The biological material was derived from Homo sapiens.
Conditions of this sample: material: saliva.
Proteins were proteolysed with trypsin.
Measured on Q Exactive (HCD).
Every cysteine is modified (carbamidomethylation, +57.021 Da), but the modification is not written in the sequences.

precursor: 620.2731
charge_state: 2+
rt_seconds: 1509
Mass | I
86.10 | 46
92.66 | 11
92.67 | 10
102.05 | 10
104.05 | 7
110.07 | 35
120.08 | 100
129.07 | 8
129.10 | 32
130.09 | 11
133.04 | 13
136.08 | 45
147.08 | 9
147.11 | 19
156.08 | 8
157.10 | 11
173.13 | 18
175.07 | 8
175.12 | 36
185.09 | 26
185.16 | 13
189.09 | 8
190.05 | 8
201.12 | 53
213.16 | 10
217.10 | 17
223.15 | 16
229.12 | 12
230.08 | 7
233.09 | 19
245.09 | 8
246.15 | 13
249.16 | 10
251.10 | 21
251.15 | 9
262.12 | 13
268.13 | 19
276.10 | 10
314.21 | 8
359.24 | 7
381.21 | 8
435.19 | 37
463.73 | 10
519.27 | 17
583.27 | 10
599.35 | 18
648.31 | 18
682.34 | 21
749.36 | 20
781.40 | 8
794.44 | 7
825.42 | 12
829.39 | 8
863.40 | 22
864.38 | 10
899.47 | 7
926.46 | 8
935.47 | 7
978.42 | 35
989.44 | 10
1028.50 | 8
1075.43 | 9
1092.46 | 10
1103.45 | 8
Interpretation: FNDNTECLAR
Chance of being right: 0.99
PTMs: only the fixed ones; Chemical formula: C50H78N16O19S; Theoretical neutral mass: 1238.5350 Da; Mass error: -2.7 ppm; Backbone bonds with an ion: 9 of 9; From protein: Lactotransferrin (LTF, P02788); Position in protein: 662-671; Neutral mass: 1238.532 Da; Peptide ends: one end was not made by the enzyme; Order taken from the database: none
Marked peaks:
immonium F	120.08
immonium L/I	86.10
y1	175.12
y8	978.42
y7	863.40
y6	749.36
y5	648.31
y4	519.27
immonium C(cam)	133.04
y2	246.15
b2	262.12
y9	1092.46
immonium E	102.05
y9-NH3	1075.43
b2-NH3	245.09
y3	359.24